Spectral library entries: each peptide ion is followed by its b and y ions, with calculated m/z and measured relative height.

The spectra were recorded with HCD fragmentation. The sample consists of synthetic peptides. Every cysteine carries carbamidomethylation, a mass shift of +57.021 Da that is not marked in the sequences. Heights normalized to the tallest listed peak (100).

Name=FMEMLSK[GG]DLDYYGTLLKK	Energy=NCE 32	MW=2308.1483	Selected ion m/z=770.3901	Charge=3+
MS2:
147.113[27] <y1> | 275.208[47] <y2> | 279.116[94] <b2> |
388.292[24] <y3> | 408.159[86] <b3> | 411.758[6] <y7++> |
493.289[10] <y8++> | 501.376[19] <y4> | 539.199[12] <b4> |
602.424[11] <y5> | 652.283[8] <b5> | 659.445[100] <y6> |
785.927[24] <y12++> | 822.508[80] <y7> | 829.443[91] <y13++> |
885.985[65] <y14++> | 951.506[53] <y15++> | 985.572[74] <y8> |
1016.027[68] <y16++> | 1081.547[30] <y17++> | 1082.029[21] <b17++> |
1096.480[10] <b8> | 1100.599[81] <y9> | 1209.564[7] <b9> |
1213.683[44] <y10> | 1328.710[75] <y11> | 1570.848[10] <y12> |
1657.880[16] <y13>
//

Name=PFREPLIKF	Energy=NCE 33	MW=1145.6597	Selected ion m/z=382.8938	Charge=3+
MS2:
166.086[100] <y1> | 201.118[11] <b3++> | 245.128[10] <b2> |
265.640[38] <b4++> | 294.181[65] <y2> | 314.166[46] <b5++> |
370.708[18] <b6++> | 401.230[19] <b3> | 407.265[12] <y3> |
451.777[8] <y7++> | 525.311[10] <y8++> | 530.272[75] <b4> |
617.402[5] <y5> | 627.325[24] <b5> | 740.409[94] <b6> |
853.493[17] <b7> | 902.546[5] <y7>
//

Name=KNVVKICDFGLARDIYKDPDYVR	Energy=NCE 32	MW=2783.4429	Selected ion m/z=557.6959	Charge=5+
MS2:
175.119[21] <y1> | 243.145[4] <b2> | 274.187[8] <y2> |
325.169[100] <y5++> | 341.734[3] <b6++> | 342.214[5] <b3> |
382.682[8] <y6++> | 437.251[47] <y3> | 441.282[10] <b4> |
446.730[4] <y7++> | 479.263[3] <b8++> | 528.261[3] <y8++> |
539.624[7] <b14+++> | 552.278[34] <y4> | 560.962[4] <y14+++> |
569.377[5] <b5> | 577.319[5] <b15+++> | 581.308[3] <b10++> |
584.803[3] <y9++> | 609.984[7] <y15+++> | 631.673[3] <b16+++> |
648.327[5] <y16+++> | 649.330[82] <y5> | 674.372[1] <b17+++> |
701.670[11] <y17+++> | 712.714[7] <b18+++> | 739.365[5] <y18+++> |
755.886[3] <y12++> | 764.357[11] <y6> | 782.063[5] <y19+++> |
783.407[1] <b20+++> | 808.932[3] <b14++> | 812.428[1] <y13++> |
815.086[4] <y20+++> | 840.939[5] <y14++> | 865.475[4] <b15++> |
892.452[3] <y7> | 914.473[3] <y15++> | 947.006[3] <b16++> |
971.987[3] <y16++> | 1052.002[4] <y17++> | 1108.544[1] <y18++>
//

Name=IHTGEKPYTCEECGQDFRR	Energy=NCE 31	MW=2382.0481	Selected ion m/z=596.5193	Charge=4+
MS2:
175.119[6] <y1> | 239.648[20] <y3++> | 251.150[50] <b2> |
297.161[3] <y4++> | 352.198[4] <b3> | 469.717[9] <y7++> |
478.288[3] <y3> | 534.238[6] <y8++> | 538.262[4] <b5> |
573.240[20] <y13+++> | 598.759[6] <y9++> | 615.938[8] <y14+++> |
677.960[17] <y16+++> | 678.775[17] <y10++> | 711.642[100] <y17+++> |
729.298[30] <y11++> | 757.329[6] <y18+++> | 810.830[10] <y12++> |
859.357[88] <y13++> | 923.404[6] <y14++>
//

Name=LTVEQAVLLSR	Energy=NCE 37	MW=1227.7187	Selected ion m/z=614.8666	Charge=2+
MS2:
175.119[36] <y1> | 215.139[33] <b2> | 262.151[16] <y2> |
375.235[24] <y3> | 488.319[40] <y4> | 587.388[35] <y5> |
658.425[70] <y6> | 786.483[75] <y7> | 915.526[100] <y8> |
1014.594[64] <y9> | 1115.642[18] <y10>
//

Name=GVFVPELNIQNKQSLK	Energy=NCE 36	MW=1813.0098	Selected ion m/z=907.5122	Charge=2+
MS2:
147.113[6] <y1> | 157.097[13] <b2> | 260.197[2] <y2> |
304.166[100] <b3> | 347.229[6] <y3> | 403.234[2] <b4> |
475.287[6] <y4> | 593.351[2] <y10++> | 603.382[10] <y5> |
706.399[13] <y12++> | 717.425[16] <y6> | 755.933[2] <y13++> |
829.467[5] <y14++> | 845.484[12] <y7> | 958.568[10] <y8> |
1072.611[12] <y9> | 1185.695[8] <y10> | 1314.738[2] <y11> |
1411.790[23] <y12>
//

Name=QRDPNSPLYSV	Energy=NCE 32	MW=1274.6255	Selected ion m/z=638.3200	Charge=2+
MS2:
118.086[10] <y1> | 205.118[47] <y2> | 285.167[6] <b2> |
349.664[12] <b6++> | 368.182[11] <y3> | 398.191[23] <b7++> |
400.194[12] <b3> | 454.733[13] <b8++> | 536.265[7] <b9++> |
578.318[8] <y5> | 579.781[3] <b10++> | 611.290[12] <b5> |
698.322[49] <b6> | 795.374[3] <b7> | 908.458[100] <b8> |
1071.522[32] <b9> | 1158.554[3] <b10>
//

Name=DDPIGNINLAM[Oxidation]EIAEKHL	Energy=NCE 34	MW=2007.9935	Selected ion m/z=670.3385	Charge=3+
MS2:
132.102[29] <y1> | 231.061[36] <b2> | 269.161[100] <y2> |
299.171[15] <y5++> | 328.114[69] <b3> | 355.713[6] <y6++> |
397.256[34] <y3> | 441.198[7] <b4> | 493.752[17] <y8++> |
526.298[32] <y4> | 529.271[12] <y9++> | 585.813[7] <y10++> |
597.336[66] <y5> | 642.834[20] <y11++> | 699.376[17] <y12++> |
710.420[36] <y6> | 784.909[67] <y14++> | 839.462[30] <y7> |
841.451[23] <y15++> | 889.977[11] <y16++> | 986.498[33] <y8> |
1057.535[33] <y9> | 1170.619[10] <y10> | 1284.662[9] <y11>
//

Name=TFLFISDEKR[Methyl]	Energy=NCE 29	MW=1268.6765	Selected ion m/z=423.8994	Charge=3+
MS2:
189.135[11] <y1> | 223.640[3] <y3++> | 249.123[24] <b2> |
317.230[12] <y2> | 324.669[11] <y5++> | 362.207[4] <b3> |
381.211[25] <y6++> | 446.272[10] <y3> | 454.745[34] <y7++> |
511.287[23] <y8++> | 561.299[13] <y4> | 584.822[3] <y9++> |
648.331[100] <y5> | 761.415[66] <y6> | 908.484[21] <y7>
//

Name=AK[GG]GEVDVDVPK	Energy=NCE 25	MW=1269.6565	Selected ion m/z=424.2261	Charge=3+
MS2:
147.113[6] <y1> | 244.166[100] <y2> | 250.627[7] <b4++> |
279.168[12] <y5++> | 300.161[3] <b5++> | 314.182[15] <b2> |
336.682[4] <y6++> | 343.234[24] <y3> | 357.674[11] <b6++> |
371.204[3] <b3> | 386.216[5] <y7++> | 458.261[89] <y4> |
500.246[53] <b4> | 557.329[47] <y5> | 599.315[23] <b5> |
600.317[10] <y10++> | 672.356[60] <y6> | 714.342[54] <b6> |
771.425[11] <y7> | 813.410[1] <b7> | 928.437[3] <b8> |
957.489[2] <y9>
//

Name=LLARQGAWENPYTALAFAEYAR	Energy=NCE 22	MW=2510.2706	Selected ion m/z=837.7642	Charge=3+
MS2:
175.119[4] <y1> | 227.175[2] <b2> | 246.156[4] <y2> |
409.219[11] <y3> | 513.280[6] <b9++> | 538.262[15] <y4> |
556.790[2] <y10++> | 570.301[28] <b10++> | 609.299[32] <y5> |
618.828[15] <b11++> | 686.848[43] <y12++> | 700.359[17] <b12++> |
710.431[9] <b7> | 743.870[9] <y13++> | 750.883[21] <b13++> |
756.367[92] <y6> | 786.402[32] <b14++> | 827.405[100] <y7> |
842.944[23] <b15++> | 878.462[23] <b16++> | 896.510[9] <b8> |
940.489[47] <y8> | 951.997[4] <b17++> | 987.515[4] <b18++> |
1011.526[36] <y9> | 1025.553[17] <b9> | 1112.573[47] <y10> |
1139.596[47] <b10> | 1143.059[2] <y20++> | 1275.637[9] <y11> |
1372.690[15] <y12> | 1399.712[4] <b12> | 1486.733[4] <y13> |
1571.797[2] <b14>
//

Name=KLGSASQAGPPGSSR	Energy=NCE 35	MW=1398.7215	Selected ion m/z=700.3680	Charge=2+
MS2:
242.186[10] <b2> | 299.208[7] <b3> | 406.204[7] <y4> |
457.277[7] <b5> | 503.257[10] <y5> | 600.310[52] <y6> |
657.331[69] <y7> | 672.367[3] <b7> | 728.369[52] <y8> |
743.405[10] <b8> | 800.426[10] <b9> | 856.427[28] <y9> |
943.459[52] <y10> | 1014.496[24] <y11> | 1101.528[14] <y12> |
1158.550[100] <y13> | 1271.634[31] <y14>
//

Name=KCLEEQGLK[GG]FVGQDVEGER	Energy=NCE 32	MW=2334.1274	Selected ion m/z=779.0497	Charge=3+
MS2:
175.119[12] <y1> | 181.095[2] <y3++> | 289.133[4] <b2> |
361.183[15] <y3> | 402.217[4] <b3> | 490.226[8] <y4> |
531.260[6] <b4> | 589.294[21] <y5> | 600.806[3] <b9++> |
660.302[7] <b5> | 689.341[3] <y11++> | 704.321[16] <y6> |
788.361[7] <b6> | 832.380[13] <y7> | 845.382[10] <b7> |
889.401[100] <y8> | 958.466[28] <b8> | 988.469[46] <y9> |
1135.538[43] <y10> | 1200.604[5] <b9> | 1377.676[6] <y11>
//